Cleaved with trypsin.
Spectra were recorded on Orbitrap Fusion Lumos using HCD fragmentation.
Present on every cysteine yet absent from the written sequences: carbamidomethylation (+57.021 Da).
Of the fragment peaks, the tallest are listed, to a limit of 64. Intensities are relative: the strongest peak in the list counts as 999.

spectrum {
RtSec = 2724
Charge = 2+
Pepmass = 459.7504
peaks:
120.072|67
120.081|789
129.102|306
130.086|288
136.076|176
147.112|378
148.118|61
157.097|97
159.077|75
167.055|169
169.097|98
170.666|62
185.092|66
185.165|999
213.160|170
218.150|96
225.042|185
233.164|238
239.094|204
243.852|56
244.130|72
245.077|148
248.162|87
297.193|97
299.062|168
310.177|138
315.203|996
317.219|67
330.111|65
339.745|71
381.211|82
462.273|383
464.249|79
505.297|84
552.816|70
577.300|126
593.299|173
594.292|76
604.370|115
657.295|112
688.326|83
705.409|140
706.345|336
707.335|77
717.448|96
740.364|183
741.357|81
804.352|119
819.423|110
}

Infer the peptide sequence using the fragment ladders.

From precursor m/z 459.7504 and charge 2+, the neutral mass comes to 917.486 Da.

y series, reading in from the C-terminus, initial value water plus a proton (19.018):
y1 147.112: +128.094 = K
y2 218.150: +71.038 = A
y3 315.203: +97.053 = P
y4 462.273: +147.070 = F
y5 577.300: +115.027 = D
y6 706.345: +129.045 = E
y7 819.423: +113.078 = L/I
Gap between the last y ion and the whole peptide (MH+): 99.07 = V

Record: peptide VIEDFPAK, matched; mass 917.486 Da, calculated. Caveat: nothing in these steps tells L from I.

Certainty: 99%
Ion assignments: 120.081 F immonium; 129.102 y1-H2O+; 130.086 y1-NH3+; 147.112 y1+; 148.118 y1+ isotope; 169.097 int PA; 185.165 a2+; 213.160 b2+; 218.150 y2+; 245.077 int ED; 297.193 y3-H2O+; 315.203 y3+; 462.273 y4+; 577.300 y5+; 688.326 y6-H2O+; 706.345 y6+; 819.423 y7+